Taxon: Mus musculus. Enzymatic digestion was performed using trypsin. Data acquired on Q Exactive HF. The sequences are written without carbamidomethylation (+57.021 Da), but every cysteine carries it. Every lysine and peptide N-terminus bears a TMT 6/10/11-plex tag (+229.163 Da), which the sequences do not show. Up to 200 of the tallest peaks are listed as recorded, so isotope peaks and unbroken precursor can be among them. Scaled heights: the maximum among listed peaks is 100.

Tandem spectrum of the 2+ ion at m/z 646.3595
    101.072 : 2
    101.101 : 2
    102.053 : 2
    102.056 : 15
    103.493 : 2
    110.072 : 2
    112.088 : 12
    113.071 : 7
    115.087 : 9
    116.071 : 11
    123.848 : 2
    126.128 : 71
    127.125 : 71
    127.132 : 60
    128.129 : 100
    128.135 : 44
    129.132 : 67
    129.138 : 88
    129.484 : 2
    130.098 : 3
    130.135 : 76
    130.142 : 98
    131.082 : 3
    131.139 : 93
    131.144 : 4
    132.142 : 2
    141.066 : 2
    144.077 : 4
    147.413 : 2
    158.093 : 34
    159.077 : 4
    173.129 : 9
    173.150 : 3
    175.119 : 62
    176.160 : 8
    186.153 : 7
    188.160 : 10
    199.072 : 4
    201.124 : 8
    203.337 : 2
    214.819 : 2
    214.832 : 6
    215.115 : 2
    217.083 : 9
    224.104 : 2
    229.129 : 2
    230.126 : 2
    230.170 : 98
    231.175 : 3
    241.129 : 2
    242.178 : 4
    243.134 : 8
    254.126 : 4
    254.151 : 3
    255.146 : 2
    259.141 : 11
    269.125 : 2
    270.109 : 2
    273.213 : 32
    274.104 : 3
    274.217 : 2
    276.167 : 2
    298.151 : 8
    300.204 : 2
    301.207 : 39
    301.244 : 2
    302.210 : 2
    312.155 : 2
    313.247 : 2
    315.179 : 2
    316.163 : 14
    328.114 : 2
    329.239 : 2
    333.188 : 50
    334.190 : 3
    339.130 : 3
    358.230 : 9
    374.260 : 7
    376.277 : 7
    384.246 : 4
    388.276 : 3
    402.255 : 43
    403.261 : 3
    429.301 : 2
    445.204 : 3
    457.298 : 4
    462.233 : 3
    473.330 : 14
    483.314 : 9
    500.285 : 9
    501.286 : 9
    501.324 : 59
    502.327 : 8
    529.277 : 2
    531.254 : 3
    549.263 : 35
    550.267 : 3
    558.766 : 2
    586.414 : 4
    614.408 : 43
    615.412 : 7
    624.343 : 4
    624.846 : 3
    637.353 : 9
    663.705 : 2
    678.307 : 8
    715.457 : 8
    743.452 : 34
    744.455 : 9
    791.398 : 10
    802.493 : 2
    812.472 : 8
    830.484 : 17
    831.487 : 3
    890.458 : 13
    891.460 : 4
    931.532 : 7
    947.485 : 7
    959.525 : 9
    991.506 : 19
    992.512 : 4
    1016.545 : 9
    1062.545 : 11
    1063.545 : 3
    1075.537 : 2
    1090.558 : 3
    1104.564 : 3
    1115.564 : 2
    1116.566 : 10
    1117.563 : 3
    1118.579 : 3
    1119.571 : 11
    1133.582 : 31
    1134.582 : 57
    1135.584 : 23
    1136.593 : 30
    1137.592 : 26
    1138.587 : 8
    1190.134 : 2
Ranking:
1. ATVLESEGTR: 0.99
Mass error: +4.8 ppm
Bonds covered: 9 of 9
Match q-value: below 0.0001
Species: Mus musculus
Precursor neutral mass: 1290.704 Da
Order not fixed by the main ion series: none
Peak assignments: 102.056 [Imm-E]; 112.088 [Imm-R-NH3]; 126.128 [reporter]; 127.125 [reporter]; 127.132 [reporter]; 128.129 [reporter]; 128.135 [reporter]; 129.132 [reporter]; 129.138 [reporter]; 130.135 [reporter]; 130.142 [reporter]; 131.082 [int. GT-CO]; 131.139 [reporter]; 131.144 [reporter]; 132.142 [reporter M+1]; 141.066 [int. GT-H2O]; 158.093 [y1-NH3]; 159.077 [int. GT]; 173.129 [int. TV-CO]; 175.119 [y1]; 199.072 [int. ES-H2O]; 201.124 [int. TV]; 217.083 [int. ES]; 230.170 [cleaved tag]; 231.175 [cleaved tag M+1]; 243.134 [int. LE]; 259.141 [y2-NH3]; 273.213 [a1]; 274.104 [int. SEG]; 274.217 [a1 M+1]; 276.167 [y2]; 301.207 [b1]; 302.210 [b1 M+1]; 315.179 [y3-H2O]; 316.163 [y3-NH3]; 333.188 [y3]; 334.190 [y3 M+1]; 374.260 [a2]; 384.246 [b2-H2O]; 402.255 [b2]; 403.261 [b2 M+1]; 445.204 [y4-NH3]; 462.233 [y4]; 473.330 [a3]; 483.314 [b3-H2O]; 501.324 [b3]; 502.327 [b3 M+1]; 531.254 [y5-H2O]; 549.263 [y5]; 550.267 [y5 M+1]; 586.414 [a4]; 614.408 [b4]; 615.412 [b4 M+1]; 637.353 [precursor-H2O^2+]; 678.307 [y6]; 715.457 [a5]; 743.452 [b5]; 744.455 [b5 M+1]; 802.493 [a6]; 812.472 [b6-H2O]; 830.484 [b6]; 831.487 [b6 M+1]; 890.458 [y8]; 891.460 [y8 M+1]; 931.532 [a7]; 959.525 [b7]; 991.506 [y9]; 992.512 [y9 M+1]; 1016.545 [b8]